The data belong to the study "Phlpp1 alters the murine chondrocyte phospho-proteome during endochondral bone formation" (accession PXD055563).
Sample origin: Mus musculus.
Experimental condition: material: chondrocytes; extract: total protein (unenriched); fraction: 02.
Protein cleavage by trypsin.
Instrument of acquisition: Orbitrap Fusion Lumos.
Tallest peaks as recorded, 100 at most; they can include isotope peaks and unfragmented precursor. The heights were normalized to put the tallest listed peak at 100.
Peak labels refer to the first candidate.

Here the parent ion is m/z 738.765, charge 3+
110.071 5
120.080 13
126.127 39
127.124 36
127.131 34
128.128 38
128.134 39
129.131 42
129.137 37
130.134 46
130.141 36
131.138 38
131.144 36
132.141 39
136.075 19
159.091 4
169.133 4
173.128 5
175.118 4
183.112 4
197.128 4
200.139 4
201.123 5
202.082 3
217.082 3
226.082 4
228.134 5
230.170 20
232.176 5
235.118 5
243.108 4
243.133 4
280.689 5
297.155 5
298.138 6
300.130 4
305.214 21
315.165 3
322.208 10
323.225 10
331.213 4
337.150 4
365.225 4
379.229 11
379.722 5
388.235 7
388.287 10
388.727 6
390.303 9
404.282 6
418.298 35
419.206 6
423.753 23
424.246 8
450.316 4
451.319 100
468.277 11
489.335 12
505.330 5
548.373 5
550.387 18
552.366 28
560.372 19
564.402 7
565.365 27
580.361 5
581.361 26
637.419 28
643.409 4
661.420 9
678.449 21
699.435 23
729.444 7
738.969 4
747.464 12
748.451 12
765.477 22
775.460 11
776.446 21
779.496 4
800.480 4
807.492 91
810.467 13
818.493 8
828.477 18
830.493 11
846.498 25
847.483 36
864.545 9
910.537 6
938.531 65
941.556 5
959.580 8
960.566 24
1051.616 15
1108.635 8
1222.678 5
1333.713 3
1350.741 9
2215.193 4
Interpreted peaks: 120.080 imm(F), 126.127 reporter ion, 127.124 reporter ion, 127.131 reporter ion, 128.128 reporter ion, 128.134 reporter ion, 129.131 reporter ion, 129.137 reporter ion, 130.134 reporter ion, 130.141 reporter ion, 131.138 reporter ion, 131.144 reporter ion, 132.141 reporter ion, 200.139 internal QV-CO, 228.134 internal QV, 243.108 internal NQ, 243.133 internal LE, 297.155 internal VQS-H2O, 300.130 internal GNQ, 305.214 intact tag, 315.165 internal VQS, 390.303 a1+, 418.298 b1+, 451.319 y1+, 550.387 y2+, 565.365 b2+, 637.419 y3+, 678.449 b3+, 747.464 y4-H2O+, 748.451 y4-NH3+, 765.477 y4+, 779.496 a4+, 807.492 b4+, 864.545 y5+, 910.537 a5+, 938.531 b5+, 1051.616 b6+, 1108.635 b7+, 1222.678 b8+, 1333.713 b9-NH3+, 1350.741 b9+
Proposed peptide: (tmtpro)-LFLEMIGNQVQSVK(tmtpro)
Estimated probability: 0.99
Modifications: a TMTpro tag on the N-terminus and a TMTpro tag on K14
Molecular formula: C88[13C]14H170N20[15N]4O27S
Monoisotopic mass: 2213.2739 Da
Bond coverage: 13 of 13
Source protein: Tumor necrosis factor receptor superfamily member 11B (Tnfrsf11b, O08712)
Location: 384-397